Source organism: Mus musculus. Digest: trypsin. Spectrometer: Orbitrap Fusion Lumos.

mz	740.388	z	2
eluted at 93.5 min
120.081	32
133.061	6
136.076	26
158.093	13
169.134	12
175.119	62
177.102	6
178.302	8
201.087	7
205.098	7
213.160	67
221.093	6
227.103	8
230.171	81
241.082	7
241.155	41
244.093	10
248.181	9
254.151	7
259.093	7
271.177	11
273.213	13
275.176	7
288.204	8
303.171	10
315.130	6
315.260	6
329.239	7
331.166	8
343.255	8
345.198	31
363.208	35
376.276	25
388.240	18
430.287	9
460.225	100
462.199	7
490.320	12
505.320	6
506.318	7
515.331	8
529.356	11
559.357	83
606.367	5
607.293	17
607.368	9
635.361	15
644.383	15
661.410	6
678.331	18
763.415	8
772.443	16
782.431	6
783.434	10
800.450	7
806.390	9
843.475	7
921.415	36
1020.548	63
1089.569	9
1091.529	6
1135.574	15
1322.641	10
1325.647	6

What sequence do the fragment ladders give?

Precursor: m/z 740.388; charge: 2+; neutral mass: 1478.761 Da.

Series: y; read from: C-terminus; start: water plus a proton (19.018):
y1 175.119: +156.101 = R
y2 288.204: +113.085 = L/I
y(n) 559.357: +271.153 = a stretch of undetermined residues
y(n) 1020.548: +461.191 = a stretch of undetermined residues
y(n) 1135.574: +115.026 = a mass that would fit D
Whole peptide (MH+) minus the last y ion: 344.19 = D with the terminal +229.16

b series, N-terminal end first, starting from the mass of a proton (1.007):
b1 345.198: +344.191 = D with the terminal +229.16
b2 460.225: +115.027 = a mass that would fit D
b3 607.293: +147.068 = F
b4 678.331: +71.038 = A
b5 806.390: +128.059 = Q
b6 921.415: +115.025 = D
b8 1091.529: +170.114 = a gap that fits A + V, or G + L/I (order open)
What is left from the last b ion to MH+ less water: 370.23 = a stretch of undetermined residues

The complement of y 288.204 lies 101.04 from b 1091.529: T

Combined: (tmt)-D<gap 115.027>FAQD<gap 170.114>TLR. These steps give only the mass of each gap. Any L could be I.

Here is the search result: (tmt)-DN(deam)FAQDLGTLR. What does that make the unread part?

- N(deam): calculated 115.027, observed 115.027
- LG: calculated 170.106, observed 170.114
The whole peptide comes to 1478.757 Da, against 1478.761 measured.

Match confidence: 99%
Ion assignments:
- b2, 460.225
- y5, 559.357
- intact tag, 230.171
- y9, 1020.548
- y1, 175.119
- b6, 921.415
- imm(F), 120.081
- b1, 345.198
- b4, 678.331
- b3, 607.293
- y10, 1135.574
- y1-NH3, 158.093
- y2-NH3, 271.177
- QD internal, 244.093
- b5, 806.390
- y2, 288.204
- N(deam)FAQ internal, 462.199
- b8, 1091.529
- AQD internal, 315.130